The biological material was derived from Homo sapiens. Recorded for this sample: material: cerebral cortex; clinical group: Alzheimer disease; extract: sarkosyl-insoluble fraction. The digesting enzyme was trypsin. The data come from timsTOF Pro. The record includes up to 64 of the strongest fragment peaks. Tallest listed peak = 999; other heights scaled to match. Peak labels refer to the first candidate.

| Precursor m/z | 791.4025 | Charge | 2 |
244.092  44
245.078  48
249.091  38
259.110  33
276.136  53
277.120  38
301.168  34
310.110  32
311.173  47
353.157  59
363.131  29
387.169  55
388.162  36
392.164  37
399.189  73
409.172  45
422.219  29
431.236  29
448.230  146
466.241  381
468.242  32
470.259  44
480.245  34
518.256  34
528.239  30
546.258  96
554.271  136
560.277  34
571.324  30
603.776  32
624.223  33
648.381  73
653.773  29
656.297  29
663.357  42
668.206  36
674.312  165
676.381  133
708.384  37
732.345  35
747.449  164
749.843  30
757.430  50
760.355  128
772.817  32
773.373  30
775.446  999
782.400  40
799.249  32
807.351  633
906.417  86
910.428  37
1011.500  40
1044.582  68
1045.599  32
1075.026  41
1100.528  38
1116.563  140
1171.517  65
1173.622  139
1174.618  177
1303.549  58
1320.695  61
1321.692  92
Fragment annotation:
| m/z | ion |
|---|---|
| 409.172 | y3 +FQD |
| 807.351 | y7 |
| 906.417 | y8 +V |
| 1116.563 | y10 +PI |
| 353.157 | b4 |
| 466.241 | b5 +I |
| 676.381 | b7 +PI |
| 775.446 | b8 +V |
| 1044.582 | b11 +PTA |
| 1173.622 | b12 +E |
| 1320.695 | b13 +F |
| 244.092 | y2-H2O |
| 245.078 | y2-NH3 |
| 448.230 | b5-H2O |
| 757.430 | b8-H2O |
| 648.381 | a7 |
| 747.449 | a8 |
| 782.400 | precursor-H2O++ |
| 276.136 | int. FQ |
| 277.120 | int. EF |
| 399.189 | int. PTAE |
| 546.258 | int. PTAEF |
| 674.312 | int. PTAEFQ |
| 1174.618 | b12 M+1 |
| 1321.692 | b13 M+1 |
Leading candidate: HGGTIPIVPTAEFQD, 99%
Precursor error: +4.4 ppm | Matched intensity: 71% | Order not fixed by the main ion series: H1-T4, P6-I7, P9-A11, Q14-D15